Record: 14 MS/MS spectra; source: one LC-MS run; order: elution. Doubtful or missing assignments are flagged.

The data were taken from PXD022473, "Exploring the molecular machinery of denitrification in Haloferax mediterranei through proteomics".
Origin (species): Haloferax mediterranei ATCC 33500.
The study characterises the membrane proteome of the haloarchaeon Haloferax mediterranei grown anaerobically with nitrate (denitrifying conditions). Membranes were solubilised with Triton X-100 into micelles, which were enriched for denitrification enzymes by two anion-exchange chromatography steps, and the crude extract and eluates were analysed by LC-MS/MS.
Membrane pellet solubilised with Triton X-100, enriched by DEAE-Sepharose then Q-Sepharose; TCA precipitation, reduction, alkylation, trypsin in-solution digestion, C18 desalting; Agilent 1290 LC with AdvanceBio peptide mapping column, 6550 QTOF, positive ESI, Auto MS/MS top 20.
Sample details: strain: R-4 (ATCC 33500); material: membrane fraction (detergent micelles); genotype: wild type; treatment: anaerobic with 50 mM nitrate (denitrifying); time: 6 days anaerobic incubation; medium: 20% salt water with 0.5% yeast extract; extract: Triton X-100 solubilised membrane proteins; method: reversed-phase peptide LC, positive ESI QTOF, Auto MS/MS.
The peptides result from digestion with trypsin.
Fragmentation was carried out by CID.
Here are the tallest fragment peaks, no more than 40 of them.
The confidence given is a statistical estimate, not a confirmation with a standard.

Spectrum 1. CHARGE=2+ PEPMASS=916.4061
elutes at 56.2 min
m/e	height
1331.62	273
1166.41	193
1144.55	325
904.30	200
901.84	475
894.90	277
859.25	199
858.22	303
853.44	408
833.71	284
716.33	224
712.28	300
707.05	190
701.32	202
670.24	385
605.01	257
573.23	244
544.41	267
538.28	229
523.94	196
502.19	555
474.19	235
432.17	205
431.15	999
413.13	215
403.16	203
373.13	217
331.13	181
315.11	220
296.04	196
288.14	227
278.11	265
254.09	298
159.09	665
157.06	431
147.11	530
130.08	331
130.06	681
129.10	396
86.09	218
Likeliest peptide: [Formyl]-TWDAADYEGEKEYVK
P(correct): 0.85
Modifications: formylation on the N-terminus; Calculated mass: 1830.7948 Da; Precursor error: +1.5 ppm; Share of listed intensity explained: 49%; Stretches of unproven order: T1-D3, Y7-E10, Y13-V14
Matched peaks:
147.11	y1+
538.28	y4+
1144.55	y9+
701.32	y12++
431.15	b3+
502.19	b4+
573.23	b5+
1166.41	b10+
712.28	b12++
129.10	y1-H2O+
130.08	y1-NH3+
670.24	b6-H2O+
288.14	a2+
403.16	a3+
474.19	a4+
373.13	int(DAAD)
159.09	W immonium

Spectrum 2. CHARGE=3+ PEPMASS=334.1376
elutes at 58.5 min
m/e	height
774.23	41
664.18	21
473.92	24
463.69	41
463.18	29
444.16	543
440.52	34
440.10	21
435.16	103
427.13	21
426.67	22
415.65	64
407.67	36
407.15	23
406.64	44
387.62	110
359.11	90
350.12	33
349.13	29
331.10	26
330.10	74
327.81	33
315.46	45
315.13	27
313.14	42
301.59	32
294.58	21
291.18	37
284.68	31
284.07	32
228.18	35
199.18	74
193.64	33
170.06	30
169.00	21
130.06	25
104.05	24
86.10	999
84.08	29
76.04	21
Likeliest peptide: not identified

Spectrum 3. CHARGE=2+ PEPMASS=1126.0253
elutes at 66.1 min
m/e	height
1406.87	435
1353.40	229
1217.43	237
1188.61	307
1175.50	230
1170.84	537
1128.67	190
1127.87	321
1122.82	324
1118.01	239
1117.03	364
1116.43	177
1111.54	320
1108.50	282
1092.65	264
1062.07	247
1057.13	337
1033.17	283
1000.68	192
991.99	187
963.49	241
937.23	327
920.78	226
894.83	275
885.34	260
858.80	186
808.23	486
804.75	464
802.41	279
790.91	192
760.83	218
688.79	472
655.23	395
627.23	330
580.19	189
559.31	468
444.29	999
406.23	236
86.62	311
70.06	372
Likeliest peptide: SGSGQSEPPVDSIVGTGDDGIVR with a sodium ion in place of a proton (+21.982 Da); the site is not settled
P(correct): 0.40
Matched peaks:
444.29	y4+
559.31	y5+
1188.61	y12+
655.23	b7+
627.23	a7+
1117.03	prec-H2O++
70.06	P immonium

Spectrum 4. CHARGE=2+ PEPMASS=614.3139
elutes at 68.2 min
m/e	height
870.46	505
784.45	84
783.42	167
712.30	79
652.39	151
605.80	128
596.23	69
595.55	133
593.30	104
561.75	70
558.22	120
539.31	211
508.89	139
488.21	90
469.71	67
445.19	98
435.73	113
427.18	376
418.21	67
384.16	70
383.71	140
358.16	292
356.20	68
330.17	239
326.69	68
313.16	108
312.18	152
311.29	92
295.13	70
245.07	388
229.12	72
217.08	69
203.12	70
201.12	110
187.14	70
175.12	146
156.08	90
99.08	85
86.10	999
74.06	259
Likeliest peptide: [Formyl]-DTLSMLNIHR
P(correct): 0.85
Modifications: formylation on the N-terminus; Calculated mass: 1226.6078 Da; Precursor error: +4.5 ppm; Share of listed intensity explained: 74%; Stretches of unproven order: D1-T2, N7-I8
Matched peaks:
175.12	y1+
312.18	y2+
539.31	y4+
652.39	y5+
326.69	y5++
783.42	y6+
870.46	y7+
435.73	y7++
245.07	b2+
358.16	b3+
445.19	b4+
383.71	y6-NH3++
427.18	b4-H2O+
558.22	b5-H2O+
217.08	a2+
330.17	a3+
605.80	prec-NH3++
201.12	int(LS)
74.06	T immonium
86.10	L/I immonium

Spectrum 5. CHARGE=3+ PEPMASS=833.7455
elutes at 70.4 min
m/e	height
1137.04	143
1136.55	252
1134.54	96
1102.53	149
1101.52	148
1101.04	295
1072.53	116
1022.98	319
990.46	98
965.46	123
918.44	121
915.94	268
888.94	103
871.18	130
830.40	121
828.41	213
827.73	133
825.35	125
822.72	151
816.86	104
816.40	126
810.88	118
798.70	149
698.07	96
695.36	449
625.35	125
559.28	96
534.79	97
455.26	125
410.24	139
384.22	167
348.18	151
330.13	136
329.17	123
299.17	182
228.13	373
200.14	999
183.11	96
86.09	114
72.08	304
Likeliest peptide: unassigned

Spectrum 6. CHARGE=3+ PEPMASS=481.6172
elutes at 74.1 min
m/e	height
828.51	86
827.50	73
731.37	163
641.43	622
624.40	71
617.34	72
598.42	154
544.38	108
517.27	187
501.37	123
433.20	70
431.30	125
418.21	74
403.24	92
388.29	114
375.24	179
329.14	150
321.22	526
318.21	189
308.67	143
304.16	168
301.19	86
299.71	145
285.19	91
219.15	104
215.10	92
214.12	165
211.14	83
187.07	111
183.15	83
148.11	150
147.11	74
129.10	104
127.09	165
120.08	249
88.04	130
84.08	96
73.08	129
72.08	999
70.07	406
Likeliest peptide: VGFVGGVDAPLIK[Carbamyl]K
P(correct): 0.90
Modifications: carbamylation on K13; Calculated mass: 1441.8293 Da; Precursor error: +0.3 ppm; Share of listed intensity explained: 77%; Stretches of unproven order: V1-F3
Matched peaks:
147.11	y1+
318.21	y2+
431.30	y3+
544.38	y4+
641.43	y5+
321.22	y5++
827.50	y7+
304.16	b3+
403.24	b4+
517.27	b6+
731.37	b8+
301.19	y2-NH3+
624.40	y5-NH3+
129.10	a2+
375.24	a4+
183.15	int(PL-CO)
187.07	int(DA)
211.14	int(PL)
214.12	int(VGG)
215.10	int(VD)
329.14	int(GGVD)
70.07	P immonium
72.08	V immonium
84.08	K-NH3 immonium
88.04	D immonium
120.08	F immonium

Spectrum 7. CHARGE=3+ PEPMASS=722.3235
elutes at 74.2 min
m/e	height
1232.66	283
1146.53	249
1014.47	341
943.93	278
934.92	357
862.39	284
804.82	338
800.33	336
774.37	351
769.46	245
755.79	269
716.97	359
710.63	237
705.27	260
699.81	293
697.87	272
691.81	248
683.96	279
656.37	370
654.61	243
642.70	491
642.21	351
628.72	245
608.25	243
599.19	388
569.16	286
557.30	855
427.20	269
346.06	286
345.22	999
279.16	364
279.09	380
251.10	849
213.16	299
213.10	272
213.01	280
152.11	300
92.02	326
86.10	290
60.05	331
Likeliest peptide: DYYSASEGNEEILVPDGLR + a potassium ion in place of a proton (+37.956 Da) (site open)
P(correct): 0.40
Matched peaks:
345.22	y3+
557.30	y5+
279.16	y5++
656.37	y6+
769.46	y7+
862.39	y16++
943.93	y17++
279.09	b2+
774.37	y14-H2O++
934.92	y17-H2O++
251.10	a2+
86.10	L/I immonium

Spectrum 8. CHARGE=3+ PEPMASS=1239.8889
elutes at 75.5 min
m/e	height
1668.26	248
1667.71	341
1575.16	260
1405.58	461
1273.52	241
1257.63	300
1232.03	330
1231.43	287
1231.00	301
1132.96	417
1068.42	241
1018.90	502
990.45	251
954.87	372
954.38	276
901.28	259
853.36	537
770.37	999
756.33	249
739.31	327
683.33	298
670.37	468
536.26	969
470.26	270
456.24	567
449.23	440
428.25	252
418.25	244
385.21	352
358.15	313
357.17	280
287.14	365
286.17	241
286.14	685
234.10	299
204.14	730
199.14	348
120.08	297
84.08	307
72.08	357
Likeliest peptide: GEVVALTN[Deamidated]GSLNTPVEVESDDGQGDNEGYSFSGSTGK
P(correct): 0.80
Runners-up: GEVVALTNGSLN[Deamidated]TPVEVESDDGQGDNEGYSFSGSTGK, probability 0.20
Matched peaks, assuming the first:
204.14	y2+
449.23	y5+
536.26	y6+
683.33	y7+
770.37	y8+
990.45	y10+
1405.58	y14+
853.36	y17++
954.38	y19++
1018.90	y20++
1068.42	y21++
1132.96	y22++
1231.00	y24++
1575.16	y31++
286.14	b3+
385.21	b4+
456.24	b5+
670.37	b7+
1257.63	b13+
428.25	a5+
72.08	V immonium
84.08	K-NH3 immonium
120.08	F immonium
954.87	y19++ iso1

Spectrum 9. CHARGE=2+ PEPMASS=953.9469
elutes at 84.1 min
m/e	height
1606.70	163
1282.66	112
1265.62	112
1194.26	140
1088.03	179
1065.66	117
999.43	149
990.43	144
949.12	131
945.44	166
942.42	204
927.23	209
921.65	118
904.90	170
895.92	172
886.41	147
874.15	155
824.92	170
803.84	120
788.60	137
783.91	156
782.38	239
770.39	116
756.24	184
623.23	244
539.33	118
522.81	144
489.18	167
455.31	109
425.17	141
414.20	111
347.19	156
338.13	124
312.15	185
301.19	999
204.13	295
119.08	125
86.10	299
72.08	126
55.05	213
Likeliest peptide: no reliable match

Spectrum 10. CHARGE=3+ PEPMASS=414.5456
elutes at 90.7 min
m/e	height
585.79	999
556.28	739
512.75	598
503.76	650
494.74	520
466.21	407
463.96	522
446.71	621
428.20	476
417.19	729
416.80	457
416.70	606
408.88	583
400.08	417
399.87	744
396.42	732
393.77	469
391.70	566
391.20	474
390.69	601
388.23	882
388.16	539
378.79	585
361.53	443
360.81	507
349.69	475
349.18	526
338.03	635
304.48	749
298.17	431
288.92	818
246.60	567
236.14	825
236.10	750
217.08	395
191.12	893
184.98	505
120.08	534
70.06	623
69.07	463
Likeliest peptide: no peptide assigned

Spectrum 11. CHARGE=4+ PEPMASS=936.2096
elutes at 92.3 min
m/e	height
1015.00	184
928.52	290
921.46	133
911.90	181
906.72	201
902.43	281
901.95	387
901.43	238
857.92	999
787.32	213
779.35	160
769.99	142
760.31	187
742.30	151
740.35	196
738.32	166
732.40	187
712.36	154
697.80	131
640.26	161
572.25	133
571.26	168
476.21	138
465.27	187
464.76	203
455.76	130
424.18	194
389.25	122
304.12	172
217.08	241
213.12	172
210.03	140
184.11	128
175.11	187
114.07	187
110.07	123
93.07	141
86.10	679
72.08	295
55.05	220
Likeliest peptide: AGYFTTVN[Deamidated]GQEGSVSVIGAVSPPGGDFSEPVTQNTLR as its M+2 isotope
P(correct): 0.55
Matched peaks:
175.11	y1+
389.25	y3+
732.40	y6+
928.52	y8+
464.76	y8++
857.92	y16++
901.43	y17++
1015.00	y20++
740.35	b7+
455.76	y8-H2O++
712.36	a7+
217.08	int(SE)
72.08	V immonium
86.10	L/I immonium

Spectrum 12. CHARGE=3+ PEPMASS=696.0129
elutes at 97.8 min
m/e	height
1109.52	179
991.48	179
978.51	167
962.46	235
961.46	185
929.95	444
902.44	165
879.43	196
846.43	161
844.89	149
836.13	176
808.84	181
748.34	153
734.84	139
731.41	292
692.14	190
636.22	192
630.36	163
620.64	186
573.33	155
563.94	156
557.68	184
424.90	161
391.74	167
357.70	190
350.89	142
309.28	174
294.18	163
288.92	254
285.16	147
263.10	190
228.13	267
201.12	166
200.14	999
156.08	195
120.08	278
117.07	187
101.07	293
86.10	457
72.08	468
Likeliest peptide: no reliable match

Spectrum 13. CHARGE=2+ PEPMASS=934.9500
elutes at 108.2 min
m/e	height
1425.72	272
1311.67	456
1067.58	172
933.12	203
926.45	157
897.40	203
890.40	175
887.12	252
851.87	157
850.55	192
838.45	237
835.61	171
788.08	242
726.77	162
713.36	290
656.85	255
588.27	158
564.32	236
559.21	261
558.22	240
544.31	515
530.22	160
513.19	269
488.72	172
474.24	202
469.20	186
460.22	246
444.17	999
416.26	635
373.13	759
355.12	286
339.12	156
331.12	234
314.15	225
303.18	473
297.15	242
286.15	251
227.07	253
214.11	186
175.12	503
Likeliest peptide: [Formyl]-SEQANPFTQFFQLQR
P(correct): 0.85
Runners-up: S[Formyl]EQANPFTQFFQLQR, probability 0.05
Modifications: formylation on the N-terminus; Calculated mass: 1867.8853 Da; Precursor error: +0.1 ppm; Share of listed intensity explained: 60%; Stretches of unproven order: S1-Q3, P6-F7, T8-Q9
Matched peaks, assuming the first:
175.12	y1+
303.18	y2+
416.26	y3+
544.31	y4+
838.45	y6+
1067.58	y8+
1311.67	y10+
1425.72	y11+
713.36	y11++
373.13	b3+
444.17	b4+
558.22	b5+
286.15	y2-NH3+
227.07	b2-H2O+
355.12	b3-H2O+
530.22	a5+
926.45	prec-NH3++
314.15	int(QAN)

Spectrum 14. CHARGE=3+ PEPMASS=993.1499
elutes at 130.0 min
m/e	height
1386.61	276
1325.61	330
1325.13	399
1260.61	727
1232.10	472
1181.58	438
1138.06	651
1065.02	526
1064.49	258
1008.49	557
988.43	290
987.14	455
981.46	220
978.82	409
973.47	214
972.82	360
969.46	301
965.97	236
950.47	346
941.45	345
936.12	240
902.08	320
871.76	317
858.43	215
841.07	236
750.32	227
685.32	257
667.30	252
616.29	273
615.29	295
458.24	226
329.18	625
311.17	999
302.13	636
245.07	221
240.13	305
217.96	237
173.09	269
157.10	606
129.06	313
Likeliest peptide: [Carbamyl]-ITAEGTSFLDNAASDVLSDLDRPELER
P(correct): 0.40
Matched peaks:
950.47	y17++
1138.06	y20++
1181.58	y21++
1232.10	y22++
1260.61	y23++
1325.13	y24++
157.10	b1+
329.18	b3+
616.29	b6+
240.13	b2-H2O+
311.17	b3-H2O+
685.32	b7-H2O+
987.14	prec-H2O+++
173.09	int(TA)
302.13	int(TAE)